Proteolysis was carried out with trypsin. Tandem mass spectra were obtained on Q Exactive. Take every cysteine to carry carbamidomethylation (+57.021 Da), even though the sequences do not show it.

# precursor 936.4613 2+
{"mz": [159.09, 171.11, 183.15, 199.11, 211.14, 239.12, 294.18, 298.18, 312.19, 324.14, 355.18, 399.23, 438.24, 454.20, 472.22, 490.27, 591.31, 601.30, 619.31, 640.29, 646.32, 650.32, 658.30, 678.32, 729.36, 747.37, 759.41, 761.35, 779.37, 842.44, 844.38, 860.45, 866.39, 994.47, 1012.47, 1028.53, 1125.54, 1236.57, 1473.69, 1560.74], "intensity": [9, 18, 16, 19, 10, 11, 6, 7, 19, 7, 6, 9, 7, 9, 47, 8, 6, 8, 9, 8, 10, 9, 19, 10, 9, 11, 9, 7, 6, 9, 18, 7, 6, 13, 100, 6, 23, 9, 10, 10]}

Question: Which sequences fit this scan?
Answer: TPLSGYQLPAWWHTSQ (0.99)

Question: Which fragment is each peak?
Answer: {"immonium W": 159.09, "a2": 171.11, "internal-PL-CO": 183.15, "b2": 199.11, "internal-PL": 211.14, "internal-HT": 239.12, "b3-H2O": 294.18, "internal-PLS": 298.18, "b3": 312.19, "internal-WH": 324.14, "internal-PAW": 355.18, "b4": 399.23, "b5-H2O": 438.24, "y4-H2O": 454.20, "y4": 472.22, "a6": 591.31, "b6-H2O": 601.30, "b6": 619.31, "y5-H2O": 640.29, "internal-PLSGYQ": 646.32, "y5": 658.30, "internal-PAWWH": 678.32, "b7-H2O": 729.36, "b7": 747.37, "b8-H2O": 842.44, "y6": 844.38, "b8": 860.45, "y8": 1012.47, "b10": 1028.53, "y9": 1125.54, "y10-NH3": 1236.57, "y12": 1473.69, "y13": 1560.74}

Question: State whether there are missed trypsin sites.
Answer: Zero.

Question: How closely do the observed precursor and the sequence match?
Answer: The calculated m/z is 936.4574, so the error is +4.2 ppm.

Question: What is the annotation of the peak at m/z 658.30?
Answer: The peak at m/z 658.30 belongs to y5, i.e. the last 5 residues (WHTSQ), charge 1+.